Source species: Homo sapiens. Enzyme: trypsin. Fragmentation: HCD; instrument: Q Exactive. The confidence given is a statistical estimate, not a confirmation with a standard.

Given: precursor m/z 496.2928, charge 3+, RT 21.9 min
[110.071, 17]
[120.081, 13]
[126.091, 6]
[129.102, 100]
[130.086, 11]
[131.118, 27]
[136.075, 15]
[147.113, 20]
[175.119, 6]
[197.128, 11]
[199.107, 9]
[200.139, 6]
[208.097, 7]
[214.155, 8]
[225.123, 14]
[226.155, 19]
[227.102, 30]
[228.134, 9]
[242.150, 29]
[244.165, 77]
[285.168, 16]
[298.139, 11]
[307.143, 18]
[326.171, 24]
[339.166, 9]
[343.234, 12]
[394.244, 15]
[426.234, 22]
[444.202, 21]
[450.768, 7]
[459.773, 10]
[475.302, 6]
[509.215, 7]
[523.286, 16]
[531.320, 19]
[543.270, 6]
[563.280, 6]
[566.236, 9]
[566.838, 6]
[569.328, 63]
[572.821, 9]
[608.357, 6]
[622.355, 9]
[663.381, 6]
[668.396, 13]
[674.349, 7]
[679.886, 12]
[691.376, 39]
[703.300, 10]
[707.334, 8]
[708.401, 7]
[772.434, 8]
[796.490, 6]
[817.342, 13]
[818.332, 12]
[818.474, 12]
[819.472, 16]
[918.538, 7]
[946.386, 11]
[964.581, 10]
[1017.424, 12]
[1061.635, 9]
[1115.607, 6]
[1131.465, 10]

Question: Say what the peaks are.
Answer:
ion	m/z
y1-18	129.102
y1-17	130.086
y1	147.113
VP internal	197.128
PE-28 internal	199.107
AK internal	200.139
b2	226.155
PE internal	227.102
y2	244.165
y5^2	285.168
PEA internal	298.139
VPE internal	326.171
y3	343.234
PPAK internal	394.244
b4	426.234
b9-18^2	450.768
b9^2	459.773
b5	523.286
y10^2	531.320
PEAPPA internal	563.280
y11^2	566.838
y5	569.328
b11^2	572.821
b12^2	622.355
a7	663.381
y6	668.396
b7-17	674.349
y13^2	679.886
b7	691.376
y7	796.490
b8	819.472
b9	918.538
y9	964.581
y10	1061.635

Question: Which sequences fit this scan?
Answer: KPEAPPAKVPEVPK
Confidence in the match: 0.99
Alternative assignments: -

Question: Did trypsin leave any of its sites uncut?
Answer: Uncut after K8; total 1.

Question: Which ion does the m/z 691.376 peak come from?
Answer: mz=691.376; ion=b7; description=the first 7 residues (KPEAPPA), charge 1+

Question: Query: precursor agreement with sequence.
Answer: A theoretical m/z of 496.2924 puts the error at +0.7 ppm.